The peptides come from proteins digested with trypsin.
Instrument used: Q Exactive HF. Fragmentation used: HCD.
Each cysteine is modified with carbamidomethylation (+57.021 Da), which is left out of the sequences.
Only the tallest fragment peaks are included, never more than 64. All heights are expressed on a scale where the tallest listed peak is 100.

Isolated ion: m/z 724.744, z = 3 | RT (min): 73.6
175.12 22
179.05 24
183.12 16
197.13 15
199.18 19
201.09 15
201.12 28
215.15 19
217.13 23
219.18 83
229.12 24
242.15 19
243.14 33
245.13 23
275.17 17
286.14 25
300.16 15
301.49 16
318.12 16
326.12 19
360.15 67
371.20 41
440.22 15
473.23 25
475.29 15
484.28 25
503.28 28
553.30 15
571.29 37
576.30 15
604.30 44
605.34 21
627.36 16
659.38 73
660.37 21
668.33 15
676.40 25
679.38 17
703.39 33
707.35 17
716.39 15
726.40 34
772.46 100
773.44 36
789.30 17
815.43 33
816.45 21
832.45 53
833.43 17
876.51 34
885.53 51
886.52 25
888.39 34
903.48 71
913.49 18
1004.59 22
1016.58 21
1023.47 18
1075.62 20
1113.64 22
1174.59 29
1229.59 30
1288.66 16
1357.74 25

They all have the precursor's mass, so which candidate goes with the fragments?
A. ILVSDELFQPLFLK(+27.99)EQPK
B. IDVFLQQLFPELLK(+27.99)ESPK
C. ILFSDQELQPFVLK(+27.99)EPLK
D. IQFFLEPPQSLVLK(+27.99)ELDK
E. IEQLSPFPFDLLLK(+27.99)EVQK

Select E (IEQLSPFPFDLLLK(+27.99)EVQK).

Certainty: fairly confident, 85%
Close rivals: IEQLSPFPFDLLLKEVQK(+27.99) (doubtful, 5%)
Identified fragments (top candidate):
- y2 +QK, 275.17
- y4 +EV, 503.28
- y5 +K(+27.99), 659.38
- y6 +L, 772.46
- y7 +L, 885.53
- y9 +DL, 1113.64
- y11^2+ +PF, 679.38
- b2 +IE, 243.14
- b3 +Q, 371.20
- b4 +L, 484.28
- b7 +SPF, 815.43
- b10 +PFD, 1174.59
- b5-18, 553.30